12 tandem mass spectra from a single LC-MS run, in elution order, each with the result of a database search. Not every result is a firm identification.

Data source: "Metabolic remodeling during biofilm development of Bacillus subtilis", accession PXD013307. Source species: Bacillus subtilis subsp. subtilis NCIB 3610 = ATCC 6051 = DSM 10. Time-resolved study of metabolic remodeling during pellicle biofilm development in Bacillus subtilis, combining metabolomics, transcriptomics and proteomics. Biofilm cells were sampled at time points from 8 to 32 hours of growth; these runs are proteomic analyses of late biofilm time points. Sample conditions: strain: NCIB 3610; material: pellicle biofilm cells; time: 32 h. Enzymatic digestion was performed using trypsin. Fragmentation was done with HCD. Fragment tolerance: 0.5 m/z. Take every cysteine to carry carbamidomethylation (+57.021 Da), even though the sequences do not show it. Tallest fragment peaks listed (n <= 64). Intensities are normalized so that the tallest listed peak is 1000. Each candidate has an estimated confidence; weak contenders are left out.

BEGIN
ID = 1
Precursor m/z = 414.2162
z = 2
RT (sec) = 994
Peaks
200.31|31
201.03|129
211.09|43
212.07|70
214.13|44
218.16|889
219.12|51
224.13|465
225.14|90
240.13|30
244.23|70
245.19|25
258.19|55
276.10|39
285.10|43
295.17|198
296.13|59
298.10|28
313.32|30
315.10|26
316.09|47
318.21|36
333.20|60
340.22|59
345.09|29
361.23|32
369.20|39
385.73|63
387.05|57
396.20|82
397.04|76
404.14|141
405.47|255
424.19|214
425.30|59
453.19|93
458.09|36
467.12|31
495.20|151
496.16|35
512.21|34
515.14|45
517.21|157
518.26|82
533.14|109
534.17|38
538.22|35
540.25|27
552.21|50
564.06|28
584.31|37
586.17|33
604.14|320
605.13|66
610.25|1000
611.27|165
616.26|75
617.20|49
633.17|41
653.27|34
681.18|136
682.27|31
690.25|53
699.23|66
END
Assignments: y2-NH3+ (201.03), a2+ (214.13), y2+ (218.16), b2-H2O+ (224.13), a3+ (285.10), b3-H2O+ (295.17), y3+ (315.10), b4-H2O+ (424.19), b4-H2O+ isotope (425.30), b5-H2O+ (495.20), y5+ (515.14), y6+ (586.17), b6+ (610.25), b6+ isotope (611.27), b7+ (681.18), y7+ (699.23)
Hits:
1) QLAEAD[-18.0106]AK 55%
2) QLAE[-18.0106]ADAK 30%
The doubt is over which residue is modified.
Source protein: Flotillin-like protein FloT (floT, O32076) | Neutral mass: 826.418 Da

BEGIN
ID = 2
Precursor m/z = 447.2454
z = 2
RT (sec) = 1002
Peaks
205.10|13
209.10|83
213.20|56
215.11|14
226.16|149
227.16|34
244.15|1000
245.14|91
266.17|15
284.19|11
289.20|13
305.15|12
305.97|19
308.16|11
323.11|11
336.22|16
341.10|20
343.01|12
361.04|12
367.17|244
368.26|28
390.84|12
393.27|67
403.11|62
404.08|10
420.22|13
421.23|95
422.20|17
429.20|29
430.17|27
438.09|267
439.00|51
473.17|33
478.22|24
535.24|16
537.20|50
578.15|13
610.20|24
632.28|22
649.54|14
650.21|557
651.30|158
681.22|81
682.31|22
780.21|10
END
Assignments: y4++ (209.10), b2+ (213.20), y2-H2O+ (226.16), y2+ (244.15), a4+ (393.27), b4-H2O+ (403.11), b4-H2O+ isotope (404.08), b4+ (421.23), b4+ isotope (422.20), prec-H2O++ (438.09), y5+ (473.17), b5+ (478.22), y6+ (610.20), b7-H2O+ (632.28), b7+ (650.21), b7+ isotope (651.30), y7+ (681.22), y7+ isotope (682.31)
Hits:
1) LVAHGGDPK 99%
Calculated mass: 892.4767 Da | Mass error: -0.5 ppm | Source protein: Cyclo(L-leucyl-L-leucyl) synthase (yvmC, O34351) | Neutral mass: 892.476 Da | Specificity: one end was not made by the enzyme

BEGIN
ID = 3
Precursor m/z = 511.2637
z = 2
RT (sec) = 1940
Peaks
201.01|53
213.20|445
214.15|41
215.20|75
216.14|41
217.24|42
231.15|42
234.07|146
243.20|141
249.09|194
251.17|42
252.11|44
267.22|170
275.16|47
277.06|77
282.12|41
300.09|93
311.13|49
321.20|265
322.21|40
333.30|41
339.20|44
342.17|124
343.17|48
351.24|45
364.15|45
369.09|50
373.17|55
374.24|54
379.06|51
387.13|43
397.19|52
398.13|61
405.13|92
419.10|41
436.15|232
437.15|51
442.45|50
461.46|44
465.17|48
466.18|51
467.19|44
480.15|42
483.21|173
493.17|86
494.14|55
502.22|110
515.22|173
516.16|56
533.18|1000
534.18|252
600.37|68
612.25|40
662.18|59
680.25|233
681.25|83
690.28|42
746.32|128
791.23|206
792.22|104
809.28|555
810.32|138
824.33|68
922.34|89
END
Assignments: b2+ (213.20), y2+ (234.07), y5++ (267.22), y3+ (321.20), b3+ (342.17), y7++ (405.13), y4-NH3+ (419.10), y4+ (436.15), y4+ isotope (437.15), prec-H2O++ (502.22), y5-H2O+ (515.22), y5+ (533.18), y5+ isotope (534.18), y6-H2O+ (662.18), y6+ (680.25), y6+ isotope (681.25), y7-H2O+ (791.23), y7+ (809.28), y7+ isotope (810.32), y8+ (922.34)
Hits:
1) VIEFPN[+0.9840]SSK 98%
Calculated mass: 1020.5128 Da | Mass error: +0.1 ppm | Source protein: Inosine-5'-monophosphate dehydrogenase (guaB, P21879) | Neutral mass: 1020.513 Da

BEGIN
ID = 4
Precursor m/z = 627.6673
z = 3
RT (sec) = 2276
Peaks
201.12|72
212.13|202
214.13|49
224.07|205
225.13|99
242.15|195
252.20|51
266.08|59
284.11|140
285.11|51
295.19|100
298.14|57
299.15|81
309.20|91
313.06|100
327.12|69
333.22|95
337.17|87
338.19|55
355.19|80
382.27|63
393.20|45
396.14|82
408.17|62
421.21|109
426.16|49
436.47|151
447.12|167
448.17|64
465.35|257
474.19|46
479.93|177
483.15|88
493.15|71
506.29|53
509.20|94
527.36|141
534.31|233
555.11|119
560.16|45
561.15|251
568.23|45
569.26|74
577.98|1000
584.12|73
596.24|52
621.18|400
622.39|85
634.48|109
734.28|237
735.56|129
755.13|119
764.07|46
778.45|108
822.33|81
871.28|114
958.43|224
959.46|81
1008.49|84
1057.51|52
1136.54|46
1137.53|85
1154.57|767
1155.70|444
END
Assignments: b2+ (201.12), y3++ (224.07), b3-H2O+ (266.08), b3+ (284.11), a4+ (327.12), y2+ (333.22), b4-H2O+ (337.17), b4+ (355.19), y3+ (447.12), y3+ isotope (448.17), y8++ (479.93), y4+ (534.31), y16+++ (561.15), y10++ (577.98), b7-H2O+ (596.24), y5+ (621.18), y11++ (634.48), y6+ (734.28), y13++ (735.56), y14++ (764.07), y7+ (871.28), y8+ (958.43), y8+ isotope (959.46), y9+ (1057.51), y10-H2O+ (1136.54), y10-NH3+ (1137.53), y10+ (1154.57), y10+ isotope (1155.70)
Hits:
1) IST[-18.0106]AGTTIPVSHISSNWK 70%
2) IS[-18.0106]TAGTTIPVSHISSNWK 15%
3) other 15%
The doubt is over which residue is modified.
Source protein: Iron-uptake system-binding protein (feuA, P40409) | Neutral mass: 1879.980 Da

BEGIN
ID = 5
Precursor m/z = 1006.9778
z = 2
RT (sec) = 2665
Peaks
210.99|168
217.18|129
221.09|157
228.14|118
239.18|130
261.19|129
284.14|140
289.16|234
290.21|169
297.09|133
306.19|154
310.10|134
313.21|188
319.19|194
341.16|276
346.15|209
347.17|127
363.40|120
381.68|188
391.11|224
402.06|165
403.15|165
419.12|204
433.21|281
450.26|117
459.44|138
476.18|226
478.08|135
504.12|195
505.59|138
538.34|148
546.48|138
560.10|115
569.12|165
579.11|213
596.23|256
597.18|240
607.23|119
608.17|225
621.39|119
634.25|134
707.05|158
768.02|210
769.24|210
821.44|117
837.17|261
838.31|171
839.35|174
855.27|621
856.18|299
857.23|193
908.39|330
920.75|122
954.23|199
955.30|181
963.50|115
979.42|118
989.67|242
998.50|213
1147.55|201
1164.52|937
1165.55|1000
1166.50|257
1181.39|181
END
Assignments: b3+ (284.14), a4+ (313.21), y3+ (319.19), b4+ (341.16), y4+ (433.21), a5+ (476.18), b5+ (504.12), y5+ (596.23), a8+ (821.44), y8+ (855.27), y8+ isotope (856.18), y9+ (954.23), y11+ (1164.52)
Hits:
1) GILGYSEEPLVSGDYNGN[+0.9840]K 50%
2) GILGYSEEPLVSGDYN[+0.9840]GNK 35%
The doubt is over which residue is modified.
Source protein: Glyceraldehyde-3-phosphate dehydrogenase 1 (gapA, P09124) | Neutral mass: 2011.941 Da

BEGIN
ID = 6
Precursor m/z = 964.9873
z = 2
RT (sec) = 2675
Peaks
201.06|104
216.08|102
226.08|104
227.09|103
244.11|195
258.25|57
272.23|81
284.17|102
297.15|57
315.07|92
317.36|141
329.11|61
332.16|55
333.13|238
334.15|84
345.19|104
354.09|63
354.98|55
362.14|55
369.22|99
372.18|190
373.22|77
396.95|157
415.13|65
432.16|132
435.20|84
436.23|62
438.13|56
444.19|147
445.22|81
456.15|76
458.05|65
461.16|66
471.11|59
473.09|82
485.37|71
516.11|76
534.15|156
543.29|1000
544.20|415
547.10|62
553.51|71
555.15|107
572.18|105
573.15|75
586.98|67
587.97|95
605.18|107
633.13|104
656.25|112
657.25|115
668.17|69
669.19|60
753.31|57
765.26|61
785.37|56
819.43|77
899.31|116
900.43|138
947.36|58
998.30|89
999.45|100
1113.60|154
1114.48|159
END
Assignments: b2+ (201.06), b3-H2O+ (297.15), b3+ (315.07), y3+ (317.36), b4+ (444.19), y5+ (543.29), y5+ isotope (544.20), b5-NH3+ (555.15), b5+ (572.18), y6+ (656.25), a6+ (657.25), b6-NH3+ (668.17), y7+ (785.37), y8+ (899.31), y9+ (998.30), y10+ (1113.60)
Hits:
1) VTNEQIMDVNELPEGIK 99%
Calculated mass: 1927.9561 Da | Mass error: +2.0 ppm | Source protein: Major intracellular serine protease (isp, P11018) | Neutral mass: 1927.960 Da | Specificity: one end was not made by the enzyme

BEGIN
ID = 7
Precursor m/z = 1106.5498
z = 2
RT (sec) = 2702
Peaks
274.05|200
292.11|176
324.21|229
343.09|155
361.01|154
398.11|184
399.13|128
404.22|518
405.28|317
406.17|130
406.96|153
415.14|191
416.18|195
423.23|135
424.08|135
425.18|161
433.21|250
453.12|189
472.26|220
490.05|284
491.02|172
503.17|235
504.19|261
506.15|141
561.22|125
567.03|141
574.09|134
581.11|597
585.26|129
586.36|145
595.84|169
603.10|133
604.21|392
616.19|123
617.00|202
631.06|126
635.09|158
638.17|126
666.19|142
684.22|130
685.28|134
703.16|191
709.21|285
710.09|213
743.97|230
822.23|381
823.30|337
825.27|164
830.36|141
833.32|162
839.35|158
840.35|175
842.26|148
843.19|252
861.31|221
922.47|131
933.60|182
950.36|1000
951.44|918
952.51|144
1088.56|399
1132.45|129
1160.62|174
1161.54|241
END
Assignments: a4+ (425.18), b4+ (453.12), b5+ (581.11), b6+ (709.21), b7+ (822.23), b8+ (950.36), b10+ (1160.62)
Hits:
1) ALMHQQLQPILVENYQGND isolated at M+1 98%
Calculated mass: 2210.0790 Da | Source protein: Dipicolinate synthase subunit B (dpaB, Q04810) | Neutral mass: 2211.085 Da (M+1 peak)

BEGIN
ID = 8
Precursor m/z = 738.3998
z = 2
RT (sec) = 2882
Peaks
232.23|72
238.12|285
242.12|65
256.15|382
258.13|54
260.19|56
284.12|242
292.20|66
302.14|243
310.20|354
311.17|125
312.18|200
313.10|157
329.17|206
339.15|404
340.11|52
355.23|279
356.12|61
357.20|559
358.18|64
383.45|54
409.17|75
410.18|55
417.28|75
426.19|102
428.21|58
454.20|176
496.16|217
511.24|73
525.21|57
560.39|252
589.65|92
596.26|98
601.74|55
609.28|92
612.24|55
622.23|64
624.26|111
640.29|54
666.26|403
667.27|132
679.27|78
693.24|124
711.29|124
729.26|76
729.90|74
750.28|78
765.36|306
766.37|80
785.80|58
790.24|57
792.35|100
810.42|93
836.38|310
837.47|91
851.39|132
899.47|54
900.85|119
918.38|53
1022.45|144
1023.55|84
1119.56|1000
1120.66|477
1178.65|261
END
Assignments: b3-H2O+ (238.12), b3+ (256.15), y2-H2O+ (292.20), y2+ (310.20), a4+ (329.17), b4-H2O+ (339.15), b4+ (357.20), b4+ isotope (358.18), y3+ (409.17), a5+ (426.19), b5+ (454.20), y4+ (496.16), y10++ (560.39), y11-H2O++ (601.74), y5+ (609.28), a6+ (612.24), b6-H2O+ (622.23), b6+ (640.29), y6+ (666.26), y6+ isotope (667.27), b7-H2O+ (693.24), b7+ (711.29), prec-H2O++ (729.26), y7+ (765.36), y7+ isotope (766.37), b8-H2O+ (792.35), b8+ (810.42), y8+ (836.38), y8+ isotope (837.47), y9+ (1022.45), y9+ isotope (1023.55), y10+ (1119.56), y10+ isotope (1120.66)
Hits:
1) PTGTPWAVGLSVYK 99%
Calculated mass: 1474.7820 Da | Mass error: +2.1 ppm | Source protein: Cell wall-binding protein YqgA (yqgA, P54484) | Neutral mass: 1474.785 Da

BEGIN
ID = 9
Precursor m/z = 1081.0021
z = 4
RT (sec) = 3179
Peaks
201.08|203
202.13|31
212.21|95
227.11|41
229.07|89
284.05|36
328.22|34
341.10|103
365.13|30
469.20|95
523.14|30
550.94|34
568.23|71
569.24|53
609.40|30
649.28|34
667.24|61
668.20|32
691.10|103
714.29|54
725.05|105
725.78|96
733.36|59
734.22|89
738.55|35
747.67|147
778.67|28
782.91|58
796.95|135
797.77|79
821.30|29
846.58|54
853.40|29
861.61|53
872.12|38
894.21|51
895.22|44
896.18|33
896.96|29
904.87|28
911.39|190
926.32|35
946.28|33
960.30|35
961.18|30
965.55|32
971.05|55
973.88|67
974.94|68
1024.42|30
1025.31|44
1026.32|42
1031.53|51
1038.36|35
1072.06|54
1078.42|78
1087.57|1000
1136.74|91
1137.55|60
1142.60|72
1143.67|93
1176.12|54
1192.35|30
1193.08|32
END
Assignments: a2+ (201.08), b2+ (229.07), y3+ (365.13), y5+ (523.14), y20+++ (725.05), y7+ (734.22), b13++ (747.67), b16++ (911.39), y9+ (1031.53), y21++ (1136.74)
Hits:
1) DLPNEQVVWMSHGDLVVEVPEGFTVDATSHHCPNSAMSK isolated at M+1 85%
2) DLPNEQ[+0.9840]VVWMSHGDLVVEVPEGFTVDATSHHCPNSAMSK 10%
The 1 Da shift has two readings: isotope or deamidation.
Calculated mass: 4318.9722 Da | Source protein: GMP synthase [glutamine-hydrolyzing] (guaA, P29727) | Neutral mass: 4319.979 Da (M+1 peak)

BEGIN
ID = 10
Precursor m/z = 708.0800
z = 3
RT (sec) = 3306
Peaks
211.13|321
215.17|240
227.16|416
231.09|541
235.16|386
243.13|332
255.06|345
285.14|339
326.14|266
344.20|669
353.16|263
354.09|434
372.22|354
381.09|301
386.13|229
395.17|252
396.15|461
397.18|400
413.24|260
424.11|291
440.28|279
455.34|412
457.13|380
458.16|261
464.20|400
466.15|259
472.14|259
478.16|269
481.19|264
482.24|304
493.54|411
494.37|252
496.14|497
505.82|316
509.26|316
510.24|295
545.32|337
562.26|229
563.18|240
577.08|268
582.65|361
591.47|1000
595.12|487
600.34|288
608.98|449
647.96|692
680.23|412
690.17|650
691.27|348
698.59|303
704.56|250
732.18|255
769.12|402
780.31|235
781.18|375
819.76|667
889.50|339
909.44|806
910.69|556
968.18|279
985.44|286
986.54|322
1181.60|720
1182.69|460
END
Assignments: -
Hits: none found
Neutral mass: 2121.218 Da

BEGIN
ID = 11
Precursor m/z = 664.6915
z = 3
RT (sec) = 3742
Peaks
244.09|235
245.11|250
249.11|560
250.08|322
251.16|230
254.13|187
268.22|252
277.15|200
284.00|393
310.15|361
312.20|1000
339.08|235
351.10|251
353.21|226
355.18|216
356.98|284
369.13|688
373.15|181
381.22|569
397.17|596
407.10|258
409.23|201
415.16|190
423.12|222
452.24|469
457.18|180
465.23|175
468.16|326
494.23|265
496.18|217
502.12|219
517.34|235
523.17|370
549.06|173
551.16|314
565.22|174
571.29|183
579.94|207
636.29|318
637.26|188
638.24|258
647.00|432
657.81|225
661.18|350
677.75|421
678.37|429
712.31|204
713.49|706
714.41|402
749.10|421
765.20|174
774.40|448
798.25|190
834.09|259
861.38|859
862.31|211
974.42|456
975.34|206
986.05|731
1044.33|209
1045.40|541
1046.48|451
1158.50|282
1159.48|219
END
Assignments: b3+ (284.00), y2+ (312.20), b4+ (397.17), y12+++ (452.24), b10-H2O++ (465.23), b5+ (496.18), y9++ (523.17), y10++ (579.94), b7+ (638.24), y5+ (661.18), y12++ (678.37), y13++ (713.49), y14++ (749.10), y6+ (774.40), y15++ (798.25), y7+ (861.38), y7+ isotope (862.31), y8+ (974.42), y8+ isotope (975.34), y9+ (1045.40), y9+ isotope (1046.48), y10+ (1158.50), y10+ isotope (1159.48)
Hits:
1) D[-18.0106]GEIVAAPVLALSLSFDHR 50%
2) DGE[-18.0106]IVAAPVLALSLSFDHR 40%
The doubt is over which residue is modified.
Source protein: Dihydrolipoyllysine-residue acetyltransferase component of pyruvate dehydrogenase complex (pdhC, P21883) | Neutral mass: 1991.053 Da

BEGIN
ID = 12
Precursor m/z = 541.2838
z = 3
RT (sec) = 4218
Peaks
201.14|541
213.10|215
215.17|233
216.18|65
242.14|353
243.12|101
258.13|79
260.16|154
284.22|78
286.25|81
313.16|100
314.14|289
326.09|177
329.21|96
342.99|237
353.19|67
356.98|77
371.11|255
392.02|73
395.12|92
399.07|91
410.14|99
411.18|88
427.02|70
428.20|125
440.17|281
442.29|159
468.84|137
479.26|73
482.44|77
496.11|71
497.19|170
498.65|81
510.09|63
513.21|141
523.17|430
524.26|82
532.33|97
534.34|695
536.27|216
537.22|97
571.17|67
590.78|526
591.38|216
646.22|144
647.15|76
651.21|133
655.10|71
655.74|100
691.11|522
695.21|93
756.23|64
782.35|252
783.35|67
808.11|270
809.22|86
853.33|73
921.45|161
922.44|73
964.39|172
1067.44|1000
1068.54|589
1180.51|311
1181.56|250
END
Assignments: b3+ (242.14), y2+ (260.16), b4+ (313.16), y5++ (326.09), y7++ (427.02), b5+ (442.29), y8++ (468.84), y9++ (534.34), y4+ (536.27), y10++ (590.78), y11-H2O++ (646.22), y5+ (651.21), y11++ (655.74), y12++ (691.11), y6+ (782.35), y6+ isotope (783.35), y7+ (853.33), y9+ (1067.44), y9+ isotope (1068.54), y10+ (1180.51), y10+ isotope (1181.56)
Hits:
1) AGIAEIMT[-18.0106]AMDYLIK 90%
Calculated mass: 1620.8255 Da | Mass error: +2.5 ppm | Source protein: Peptidase T (pepT, P55179) | Neutral mass: 1620.830 Da